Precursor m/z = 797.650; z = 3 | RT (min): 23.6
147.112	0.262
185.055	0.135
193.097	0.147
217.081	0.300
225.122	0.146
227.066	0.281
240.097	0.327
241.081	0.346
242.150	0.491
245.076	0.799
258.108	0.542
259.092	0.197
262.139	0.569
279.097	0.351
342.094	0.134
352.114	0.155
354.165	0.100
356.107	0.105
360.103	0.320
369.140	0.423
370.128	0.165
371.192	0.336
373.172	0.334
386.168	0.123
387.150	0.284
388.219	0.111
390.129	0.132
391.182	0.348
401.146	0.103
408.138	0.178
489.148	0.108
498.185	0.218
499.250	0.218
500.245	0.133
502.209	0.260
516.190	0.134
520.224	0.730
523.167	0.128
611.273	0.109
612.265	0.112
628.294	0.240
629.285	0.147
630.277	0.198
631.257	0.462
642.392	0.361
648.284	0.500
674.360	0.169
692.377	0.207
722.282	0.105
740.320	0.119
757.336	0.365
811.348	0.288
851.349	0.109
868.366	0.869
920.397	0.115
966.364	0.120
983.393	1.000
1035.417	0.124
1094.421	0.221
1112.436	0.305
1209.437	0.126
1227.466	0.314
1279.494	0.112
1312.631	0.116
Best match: LQEQEEYDEDEDGYQEEDK
ID confidence: very high, 99%
Next best: none
Modified residues: none | Formula: C98H139N23O47 | Explained intensity: 83% | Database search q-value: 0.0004 | Measured neutral mass: 2389.928 Da | Order taken from the database: L1-Q2
Fragment annotation:
147.112 → y1+
217.081 → internal DE-CO
225.122 → b2-NH3+
227.066 → internal DE-H2O
240.097 → internal QE-H2O
241.081 → internal EE-H2O
242.150 → b2+
245.076 → internal DE
258.108 → internal QE
259.092 → internal EE
262.139 → y2+
279.097 → internal YD
342.094 → internal DED-H2O
354.165 → b3-NH3+
360.103 → internal DED
369.140 → internal EQE-H2O
371.192 → b3+
373.172 → y3-H2O+
386.168 → internal QEQ
387.150 → internal EQE
390.129 → internal EYD-H2O
391.182 → y3+
408.138 → internal EYD
489.148 → internal DEDE
499.250 → b4+
502.209 → y4-H2O+
516.190 → internal EQEE
520.224 → y4+
523.167 → internal YDED
628.294 → b5+
630.277 → y5-H2O+
631.257 → y5-NH3+
648.284 → y5+
757.336 → b6+
811.348 → y6+
851.349 → y7-NH3+
868.366 → y7+
920.397 → b7+
966.364 → y8-NH3+
983.393 → y8+
1035.417 → b8+
1094.421 → y9-H2O+
1112.436 → y9+
1227.466 → y10+
1279.494 → b10+

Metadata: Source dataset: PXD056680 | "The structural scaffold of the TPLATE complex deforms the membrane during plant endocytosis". Material from Arabidopsis thaliana was analysed. The digestion used trypsin.